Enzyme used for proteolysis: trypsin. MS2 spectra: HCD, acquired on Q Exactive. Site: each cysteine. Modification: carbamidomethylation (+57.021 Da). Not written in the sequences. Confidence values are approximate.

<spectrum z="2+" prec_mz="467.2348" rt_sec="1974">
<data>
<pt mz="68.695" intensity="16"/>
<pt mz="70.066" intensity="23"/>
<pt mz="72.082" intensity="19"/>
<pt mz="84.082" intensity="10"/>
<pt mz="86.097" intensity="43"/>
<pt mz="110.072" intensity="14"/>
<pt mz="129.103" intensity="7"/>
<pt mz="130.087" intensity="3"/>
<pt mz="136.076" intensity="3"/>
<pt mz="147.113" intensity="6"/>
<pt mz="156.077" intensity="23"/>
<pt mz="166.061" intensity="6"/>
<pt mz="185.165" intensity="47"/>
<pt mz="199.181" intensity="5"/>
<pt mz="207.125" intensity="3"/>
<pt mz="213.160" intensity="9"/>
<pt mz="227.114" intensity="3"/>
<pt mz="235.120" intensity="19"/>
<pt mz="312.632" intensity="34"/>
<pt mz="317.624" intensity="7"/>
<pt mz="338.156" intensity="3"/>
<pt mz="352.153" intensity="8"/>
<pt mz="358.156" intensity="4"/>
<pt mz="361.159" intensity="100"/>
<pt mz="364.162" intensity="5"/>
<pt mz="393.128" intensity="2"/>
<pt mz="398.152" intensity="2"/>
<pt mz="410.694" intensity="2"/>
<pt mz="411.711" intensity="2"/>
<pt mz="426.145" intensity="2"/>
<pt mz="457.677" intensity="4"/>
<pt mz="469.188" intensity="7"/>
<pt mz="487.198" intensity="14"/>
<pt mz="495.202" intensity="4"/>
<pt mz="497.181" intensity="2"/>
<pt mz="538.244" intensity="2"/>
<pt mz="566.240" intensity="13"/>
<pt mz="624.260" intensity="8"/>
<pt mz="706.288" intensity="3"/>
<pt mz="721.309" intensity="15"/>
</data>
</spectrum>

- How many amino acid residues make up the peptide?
  A total of 8 residues.

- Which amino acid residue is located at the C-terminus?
  Histidine, H.

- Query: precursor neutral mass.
  It comes to 932.455 Da, via (m/z − 1.00728) × 2.

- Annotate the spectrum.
  - y1, 156.08
- y2, 227.11
- y3, 358.16
- y4, 487.20
- y5, 624.26
- y5(2+), 312.63
- y6, 721.31
- y6(2+), 361.16
- y7(2+), 410.69
- b2, 213.16
- y4-18, 469.19
- a2, 185.17
- internal PH-28, 207.13
- internal PH, 235.12
- internal PHQ[Deamidated], 364.16
- internal HQ[Deamidated]M, 398.15
- internal PHQ[Deamidated]M, 495.20
- internal PHQ[Deamidated]MA, 566.24
- Imm-P, 70.07
- Imm-V, 72.08
- Imm-L/I, 86.10
- Imm-H, 110.07

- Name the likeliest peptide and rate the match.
  LVPHQ[Deamidated]MAH (confidence 99%)